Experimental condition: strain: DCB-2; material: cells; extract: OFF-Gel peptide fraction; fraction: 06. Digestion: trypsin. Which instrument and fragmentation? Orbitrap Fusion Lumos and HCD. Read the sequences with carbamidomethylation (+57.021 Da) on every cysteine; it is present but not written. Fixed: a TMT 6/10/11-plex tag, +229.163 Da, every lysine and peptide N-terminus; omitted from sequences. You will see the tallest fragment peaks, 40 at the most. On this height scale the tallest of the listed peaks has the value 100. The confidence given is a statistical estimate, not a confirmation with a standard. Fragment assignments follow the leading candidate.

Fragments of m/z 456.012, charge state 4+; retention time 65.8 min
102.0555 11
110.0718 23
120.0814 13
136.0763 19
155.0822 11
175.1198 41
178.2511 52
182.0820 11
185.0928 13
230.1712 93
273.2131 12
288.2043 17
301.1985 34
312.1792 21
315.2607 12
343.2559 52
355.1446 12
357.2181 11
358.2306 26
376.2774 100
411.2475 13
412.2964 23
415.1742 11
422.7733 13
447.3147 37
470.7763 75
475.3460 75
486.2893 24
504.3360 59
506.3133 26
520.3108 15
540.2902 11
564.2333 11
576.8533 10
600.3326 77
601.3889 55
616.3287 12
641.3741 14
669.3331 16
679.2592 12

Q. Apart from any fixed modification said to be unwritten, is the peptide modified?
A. None.

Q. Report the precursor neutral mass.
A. With 1.00728 as the proton mass, (m/z − 1.00728) × 4 = 1820.019 Da.

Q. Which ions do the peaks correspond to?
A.
ion	m/z
whole tag	230.1712
b6^2	470.7763
y1	175.1198
immonium H	110.0718
y2	312.1792
y5	669.3331
b7^2	520.3108
b9^2	641.3741
y3	411.2475
y4	540.2902
immonium E	102.0555
b8^2	576.8533

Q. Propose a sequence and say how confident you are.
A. NITRPEVIEEVHR
ID confidence: confident, 98%
Could also be: none

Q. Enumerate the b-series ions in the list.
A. b6, b7, b8 and b9.

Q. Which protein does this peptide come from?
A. Homocysteine S-methyltransferase (Dhaf_0839, B8FX16), residues 34 to 46.